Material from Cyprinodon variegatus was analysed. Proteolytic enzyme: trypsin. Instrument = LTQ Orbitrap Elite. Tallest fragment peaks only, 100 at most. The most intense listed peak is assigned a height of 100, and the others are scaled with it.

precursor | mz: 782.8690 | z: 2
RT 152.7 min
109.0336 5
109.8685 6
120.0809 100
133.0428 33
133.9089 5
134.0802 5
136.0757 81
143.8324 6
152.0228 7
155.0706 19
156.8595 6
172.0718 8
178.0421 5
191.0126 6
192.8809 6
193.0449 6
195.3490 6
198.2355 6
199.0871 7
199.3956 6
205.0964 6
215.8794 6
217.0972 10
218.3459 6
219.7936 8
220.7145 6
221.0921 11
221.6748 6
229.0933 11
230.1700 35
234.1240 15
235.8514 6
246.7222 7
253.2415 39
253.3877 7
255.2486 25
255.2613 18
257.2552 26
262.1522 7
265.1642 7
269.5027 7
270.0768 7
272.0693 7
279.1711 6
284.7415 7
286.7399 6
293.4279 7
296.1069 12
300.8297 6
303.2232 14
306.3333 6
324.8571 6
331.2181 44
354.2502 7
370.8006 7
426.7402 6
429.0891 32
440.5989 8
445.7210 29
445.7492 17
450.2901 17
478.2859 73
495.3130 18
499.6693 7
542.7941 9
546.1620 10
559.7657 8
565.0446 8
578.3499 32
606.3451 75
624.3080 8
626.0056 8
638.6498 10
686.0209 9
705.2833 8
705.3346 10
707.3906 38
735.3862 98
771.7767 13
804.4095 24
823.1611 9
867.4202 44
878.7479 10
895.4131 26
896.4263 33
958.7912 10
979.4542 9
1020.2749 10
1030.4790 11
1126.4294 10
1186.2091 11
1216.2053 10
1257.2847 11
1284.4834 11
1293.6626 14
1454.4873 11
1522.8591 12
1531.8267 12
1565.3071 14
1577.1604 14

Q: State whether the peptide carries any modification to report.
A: Yes, a TMT 6/10/11-plex tag on the N-terminus and carbamidomethylation on C5.

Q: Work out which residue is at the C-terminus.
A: The residue is leucine or isoleucine (L/I).

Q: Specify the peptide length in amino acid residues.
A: It contains 11 residues.

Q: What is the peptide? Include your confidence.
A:
1. (+229.16)-TFQEC(+57.02)YGGNFL, 98%

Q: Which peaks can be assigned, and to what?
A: imm F = 120.0809, imm C(cam) = 133.0428, imm Y = 136.0757, int. GGN = 229.0933, tag ion = 230.1700, y2+ = 279.1711, a1+ = 303.2232, b1+ = 331.2181, a2+ = 450.2901, b2+ = 478.2859, a3+ = 578.3499, b3+ = 606.3451, a4+ = 707.3906, b4+ = 735.3862, a5+ = 867.4202, b5+ = 895.4131

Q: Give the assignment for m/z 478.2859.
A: The ion observed at m/z 478.2859 is b2+. It represents the first 2 residues (TF), charge 1+.

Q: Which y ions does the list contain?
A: y2.